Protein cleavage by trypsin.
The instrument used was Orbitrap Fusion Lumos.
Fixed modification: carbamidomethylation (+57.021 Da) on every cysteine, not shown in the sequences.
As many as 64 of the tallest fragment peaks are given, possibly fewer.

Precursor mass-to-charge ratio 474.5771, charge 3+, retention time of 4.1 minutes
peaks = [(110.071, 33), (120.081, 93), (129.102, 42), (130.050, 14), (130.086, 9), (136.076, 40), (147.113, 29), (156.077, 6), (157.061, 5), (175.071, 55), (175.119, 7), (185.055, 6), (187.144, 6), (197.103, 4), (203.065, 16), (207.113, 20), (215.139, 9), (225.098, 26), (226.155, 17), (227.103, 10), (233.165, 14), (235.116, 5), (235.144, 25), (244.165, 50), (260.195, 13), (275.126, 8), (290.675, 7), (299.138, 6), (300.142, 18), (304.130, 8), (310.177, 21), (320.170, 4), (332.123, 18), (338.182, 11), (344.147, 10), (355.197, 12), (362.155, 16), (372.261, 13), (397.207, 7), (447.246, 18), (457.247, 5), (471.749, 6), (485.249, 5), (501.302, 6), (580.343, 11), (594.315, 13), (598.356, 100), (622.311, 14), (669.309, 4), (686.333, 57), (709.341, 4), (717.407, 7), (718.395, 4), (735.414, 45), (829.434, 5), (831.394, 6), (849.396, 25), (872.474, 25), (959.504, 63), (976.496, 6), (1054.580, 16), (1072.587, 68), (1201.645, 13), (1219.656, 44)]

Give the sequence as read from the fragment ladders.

For the precursor at m/z 474.5771 in charge state 3+, the neutral mass is 1420.709 Da.

The y ions, taken from the C-terminus, build up from water plus a proton (19.018):
y1 147.113: +128.095 = K
y2 244.165: +97.052 = P
y3 372.261: +128.096 = K
y4 501.302: +129.041 = E
y5 598.356: +97.054 = P
y6 735.414: +137.058 = H
y7 872.474: +137.060 = H
y8 959.504: +87.030 = S
y9 1072.587: +113.083 = L/I
y10 1219.656: +147.069 = F
From the final y ion to the full peptide (MH+): 202.06 = possibly A + M, or D + S (order not shown)

These singly charged ions give only part of the sequence: <202.06>FLSHHPEKPK. L is written for L/I.

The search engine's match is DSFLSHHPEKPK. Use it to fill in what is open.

DS weighs 202.059, for the gap of 202.06.
Its calculated mass is 1420.710 Da, and the precursor gives 1420.709.

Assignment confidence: very strong, 99%
Assigned peaks:
598.356	y5
120.081	F immonium
1072.587	y9
959.504	y8
175.071	a2
244.165	y2
735.414	y6
1219.656	y10
129.102	y1-H2O
110.071	H immonium
147.113	y1
225.098	internal SH
872.474	y7
332.123	b3-H2O
226.155	y2-H2O
1054.580	y9-H2O
203.065	b2
362.155	internal SHH
1201.645	y10-H2O
372.261	y3
355.197	internal PEK
338.182	internal LSH
580.343	y5-H2O
344.147	internal SHH-H2O
227.103	internal PE
130.086	y1-NH3
275.126	internal HH
717.407	y6-H2O
290.675	y5-H2O²⁺
501.302	y4
185.055	b2-H2O
485.249	internal FLSH
197.103	internal SH-CO
320.170	internal LSH-H2O